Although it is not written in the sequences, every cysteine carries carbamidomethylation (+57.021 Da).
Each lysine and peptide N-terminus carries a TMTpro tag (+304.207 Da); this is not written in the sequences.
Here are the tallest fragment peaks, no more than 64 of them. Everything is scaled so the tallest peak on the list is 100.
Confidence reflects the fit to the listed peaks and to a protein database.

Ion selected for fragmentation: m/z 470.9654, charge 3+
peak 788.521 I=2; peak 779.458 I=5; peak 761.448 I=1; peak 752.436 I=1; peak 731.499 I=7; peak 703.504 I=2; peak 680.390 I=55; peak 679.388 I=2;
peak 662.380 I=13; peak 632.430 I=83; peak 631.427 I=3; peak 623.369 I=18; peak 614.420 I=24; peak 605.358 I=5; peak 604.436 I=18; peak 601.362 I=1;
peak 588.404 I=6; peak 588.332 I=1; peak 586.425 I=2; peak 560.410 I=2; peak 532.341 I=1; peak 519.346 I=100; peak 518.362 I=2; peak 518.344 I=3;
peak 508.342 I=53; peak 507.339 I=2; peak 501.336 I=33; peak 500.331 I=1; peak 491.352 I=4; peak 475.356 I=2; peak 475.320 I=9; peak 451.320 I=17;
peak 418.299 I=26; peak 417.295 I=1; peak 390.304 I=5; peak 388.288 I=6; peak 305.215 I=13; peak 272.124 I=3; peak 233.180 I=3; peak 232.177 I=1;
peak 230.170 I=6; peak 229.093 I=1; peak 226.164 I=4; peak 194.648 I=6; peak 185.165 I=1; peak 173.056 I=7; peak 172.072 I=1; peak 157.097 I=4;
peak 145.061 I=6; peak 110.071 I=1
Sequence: LTIVGDGK
Certainty: 99%
Competing matches: none close
Mods: only the fixed ones | Elemental formula: C51[13C]14H113N11[15N]4O18 | Monoisotopic mass: 1409.8739 Da | Matched intensity: 88% | Backbone bonds with an ion: 7 of 7 | Measured neutral mass: 1409.874 Da | Order taken from the database: none
Peak labels:
  145.06 GD-CO internal
  157.10 VG internal
  173.06 GD internal
  226.16 y1++
  272.12 VGD internal
  305.22 whole tag
  390.30 a1
  418.30 b1
  451.32 y1
  491.35 a2
  501.34 b2-H2O
  508.34 y2
  519.35 b2
  604.44 a3
  605.36 y3-H2O
  614.42 b3-H2O
  623.37 y3
  632.43 b3
  662.38 y4-H2O
  680.39 y4
  703.50 a4
  731.50 b4
  761.45 y5-H2O
  779.46 y5
  788.52 b5

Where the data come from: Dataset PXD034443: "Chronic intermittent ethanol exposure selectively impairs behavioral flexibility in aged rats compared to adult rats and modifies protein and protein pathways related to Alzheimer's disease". Sample: Rattus norvegicus. Recorded for this sample: material: hippocampus; time: young adult (8 weeks old at start); tmt mix: ethanol gavage and water gavage rats; fraction: 12. Proteins were cut into peptides with trypsin. Measured on Q Exactive HF.